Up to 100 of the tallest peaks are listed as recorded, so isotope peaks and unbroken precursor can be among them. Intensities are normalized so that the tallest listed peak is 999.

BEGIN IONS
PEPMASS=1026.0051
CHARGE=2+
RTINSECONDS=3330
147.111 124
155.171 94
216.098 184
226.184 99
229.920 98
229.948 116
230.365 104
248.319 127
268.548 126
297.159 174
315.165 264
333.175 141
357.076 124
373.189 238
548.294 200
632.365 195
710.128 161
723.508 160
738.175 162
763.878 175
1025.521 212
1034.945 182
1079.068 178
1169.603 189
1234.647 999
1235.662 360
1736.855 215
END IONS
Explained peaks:
- y1, 147.111
- b2, 216.098
- b3-H2O, 297.159
- b3, 315.165
- y3, 333.175
- int(PFQ), 373.189
- y6, 632.365
- y11, 1234.647
- y15, 1736.855
Rank 1: NTVENC(cam)VPFQMVSVIEGK
Estimated confidence: 90%
Alternative assignments: none close
Modifications: carbamidomethylation on C6
Formula: C88H143N23O29S2
Precursor mass error: +4.5 ppm
Share of listed intensity explained: 47%
Source protein: Phosphohexomutase (manA, B0MJ17)
Species: Anaerostipes caccae
Neutral mass: 2049.996 Da

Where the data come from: Species listed for the study: Anaerostipes caccae and Pseudoramibacter alactolyticus. The sample: material: cells; time: mid-exponential phase. Peptides were generated by digestion with trypsin. Spectra from Q Exactive, fragmentation method HCD.